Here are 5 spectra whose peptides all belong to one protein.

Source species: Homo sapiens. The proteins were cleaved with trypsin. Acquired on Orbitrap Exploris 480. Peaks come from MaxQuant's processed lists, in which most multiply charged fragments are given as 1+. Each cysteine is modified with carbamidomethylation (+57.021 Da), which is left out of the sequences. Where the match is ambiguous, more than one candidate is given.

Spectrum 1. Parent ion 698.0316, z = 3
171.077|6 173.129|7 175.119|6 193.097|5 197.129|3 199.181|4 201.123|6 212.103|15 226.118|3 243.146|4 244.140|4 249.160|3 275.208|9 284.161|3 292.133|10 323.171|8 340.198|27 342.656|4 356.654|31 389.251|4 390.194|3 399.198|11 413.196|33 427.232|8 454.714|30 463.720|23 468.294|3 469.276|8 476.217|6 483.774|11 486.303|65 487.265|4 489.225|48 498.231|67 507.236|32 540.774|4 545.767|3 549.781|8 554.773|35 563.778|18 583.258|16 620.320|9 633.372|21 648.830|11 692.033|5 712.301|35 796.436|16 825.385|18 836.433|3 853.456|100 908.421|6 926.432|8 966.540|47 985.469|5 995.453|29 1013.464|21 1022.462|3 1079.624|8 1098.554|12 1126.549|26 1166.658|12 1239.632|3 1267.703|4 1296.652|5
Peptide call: SRHSDELTSLLGYFPNKK
Est. probability: 99%
Marked peaks: {"int SL-CO": 173.129, "int SL": 201.123, "int PN": 212.103, "int NK": 243.146, "b2+": 244.140, "y2+": 275.208, "b5++": 292.133, "int PNK": 340.198, "b6++": 356.654, "y3+": 389.251, "b7++": 413.196, "y7++": 427.232, "b8-H2O++": 454.714, "b8++": 463.720, "y4-H2O+": 468.294, "y4-NH3+": 469.276, "y8++": 483.774, "y4+": 486.303, "int FPNK": 487.265, "b9-H2O++": 498.231, "b9++": 507.236, "b10-H2O++": 554.773, "b10++": 563.778, "b5+": 583.258, "b11++": 620.320, "y5+": 633.372, "b12++": 648.830, "prec-H2O+++": 692.033, "b6+": 712.301, "y6+": 796.436, "b7+": 825.385, "y7-NH3+": 836.433, "y7+": 853.456, "b8-H2O+": 908.421, "b8+": 926.432, "y8+": 966.540, "a9+": 985.469, "b9-H2O+": 995.453, "b9+": 1013.464, "y9+": 1079.624, "a10+": 1098.554, "b10+": 1126.549, "y10+": 1166.658, "b11+": 1239.632, "y11+": 1267.703, "b12+": 1296.652}

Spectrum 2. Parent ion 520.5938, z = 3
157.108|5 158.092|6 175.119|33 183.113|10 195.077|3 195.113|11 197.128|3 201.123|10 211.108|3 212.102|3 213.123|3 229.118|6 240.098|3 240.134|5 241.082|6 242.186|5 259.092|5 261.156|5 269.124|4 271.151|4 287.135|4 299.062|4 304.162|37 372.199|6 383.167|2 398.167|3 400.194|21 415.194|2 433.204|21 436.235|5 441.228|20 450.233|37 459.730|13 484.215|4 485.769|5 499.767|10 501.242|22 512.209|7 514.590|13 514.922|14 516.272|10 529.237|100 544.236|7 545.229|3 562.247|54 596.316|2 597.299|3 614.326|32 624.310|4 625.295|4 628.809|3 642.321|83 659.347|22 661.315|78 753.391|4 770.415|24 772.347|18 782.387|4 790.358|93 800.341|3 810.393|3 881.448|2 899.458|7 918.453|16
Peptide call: RNEELKEVEEER
Est. probability: 99%
Marked peaks: {"y1-H2O+": 157.108, "y1-NH3+": 158.092, "y1+": 175.119, "int EV-CO": 201.123, "int EV-H2O": 211.108, "int EV": 229.118, "int EE-H2O": 241.082, "int LK": 242.186, "int EE": 259.092, "b2+": 271.151, "y2-NH3+": 287.135, "y2+": 304.162, "a3+": 372.199, "b3-NH3+": 383.167, "b3+": 400.194, "y3-H2O+": 415.194, "y3+": 433.204, "b7-H2O++": 441.228, "b7++": 450.233, "y7++": 459.730, "b8++": 499.767, "a4+": 501.242, "b4-NH3+": 512.209, "prec-H2O+++": 514.590, "prec-NH3+++": 514.922, "y8++": 516.272, "b4+": 529.237, "y4-H2O+": 544.236, "y4+": 562.247, "a5+": 614.326, "b5-H2O+": 624.310, "b5-NH3+": 625.295, "b10++": 628.809, "b5+": 642.321, "y5+": 661.315, "b6-NH3+": 753.391, "b6+": 770.415, "y6-H2O+": 772.347, "y6+": 790.358, "b7-H2O+": 881.448, "b7+": 899.458, "y7+": 918.453}

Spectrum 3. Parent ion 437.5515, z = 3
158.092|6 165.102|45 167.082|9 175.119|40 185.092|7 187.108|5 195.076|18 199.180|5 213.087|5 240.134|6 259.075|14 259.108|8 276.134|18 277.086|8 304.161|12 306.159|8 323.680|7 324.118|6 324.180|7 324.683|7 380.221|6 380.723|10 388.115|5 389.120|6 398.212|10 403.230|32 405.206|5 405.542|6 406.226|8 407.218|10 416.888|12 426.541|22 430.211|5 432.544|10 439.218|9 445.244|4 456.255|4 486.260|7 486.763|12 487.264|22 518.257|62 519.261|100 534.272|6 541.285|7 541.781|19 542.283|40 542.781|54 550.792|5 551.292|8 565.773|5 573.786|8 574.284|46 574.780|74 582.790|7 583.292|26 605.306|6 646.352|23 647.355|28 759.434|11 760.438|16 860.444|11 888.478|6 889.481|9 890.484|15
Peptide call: FQM[Oxidation]ELKDVER
Est. probability: 99%
Marked peaks: {"y1-NH3+": 158.092, "y1+": 175.119, "b2-NH3+": 259.108, "b2+": 276.134, "y2+": 304.161, "y5++": 323.680, "y6++": 380.221, "y3+": 403.230, "y4+": 518.257, "y5+": 646.352, "y6+": 759.434, "y7+": 888.478}

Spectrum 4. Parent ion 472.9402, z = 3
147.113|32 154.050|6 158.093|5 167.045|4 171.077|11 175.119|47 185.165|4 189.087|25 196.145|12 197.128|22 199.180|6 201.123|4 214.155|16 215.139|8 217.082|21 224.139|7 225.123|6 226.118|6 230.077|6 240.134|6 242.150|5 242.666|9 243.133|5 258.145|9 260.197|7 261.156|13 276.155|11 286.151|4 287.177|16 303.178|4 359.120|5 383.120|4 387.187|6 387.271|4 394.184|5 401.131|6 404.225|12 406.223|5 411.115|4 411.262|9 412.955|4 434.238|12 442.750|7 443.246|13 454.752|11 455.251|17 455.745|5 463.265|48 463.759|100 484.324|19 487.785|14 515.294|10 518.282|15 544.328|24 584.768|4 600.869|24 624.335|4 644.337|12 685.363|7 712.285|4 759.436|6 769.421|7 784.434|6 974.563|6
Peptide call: SEILSKKQNELK
Est. probability: 99%
Marked peaks: {"y1+": 147.113, "a2+": 189.087, "b2+": 217.082, "y2+": 260.197, "b4+": 443.246, "y8++": 487.785, "y9++": 544.328, "y10++": 600.869, "y6+": 759.436, "y8+": 974.563}

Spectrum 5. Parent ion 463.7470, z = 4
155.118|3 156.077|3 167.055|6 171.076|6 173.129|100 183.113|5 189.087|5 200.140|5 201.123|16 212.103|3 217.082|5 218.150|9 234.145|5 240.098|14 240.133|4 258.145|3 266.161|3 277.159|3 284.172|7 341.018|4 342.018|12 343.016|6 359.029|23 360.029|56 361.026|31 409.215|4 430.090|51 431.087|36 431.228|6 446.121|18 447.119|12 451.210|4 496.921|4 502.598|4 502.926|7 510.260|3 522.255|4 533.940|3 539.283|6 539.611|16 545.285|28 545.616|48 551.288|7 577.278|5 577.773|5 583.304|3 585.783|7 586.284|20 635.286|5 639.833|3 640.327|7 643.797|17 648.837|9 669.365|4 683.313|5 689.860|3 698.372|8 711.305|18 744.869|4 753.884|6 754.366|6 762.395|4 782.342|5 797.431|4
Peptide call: TVQQVNQEKQEKQHK
Est. probability: 99%
Marked peaks: {"a2+": 173.129, "b2-H2O+": 183.113, "b2+": 201.123, "y2-H2O+": 266.161, "y2+": 284.172, "b5-NH3+": 539.283, "y13+++": 551.288, "b10-H2O++": 583.304, "y10-H2O++": 639.833, "y10-NH3++": 640.327, "y10++": 648.837, "y5+": 669.365, "y11-NH3++": 689.860, "y11++": 698.372, "y12-NH3++": 753.884, "y12++": 762.395, "y6+": 797.431}

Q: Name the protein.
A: DNA repair protein RAD50 (RAD50, Q92878).

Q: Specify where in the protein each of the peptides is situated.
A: SEILSKKQNELK (447-458), SRHSDELTSLLGYFPNKK (557-574), FQMELKDVER (798-807), TVQQVNQEKQEKQHK (824-838), RNEELKEVEEER (1027-1038).

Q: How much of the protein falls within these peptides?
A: 67 of the 1312 residues, or 5%.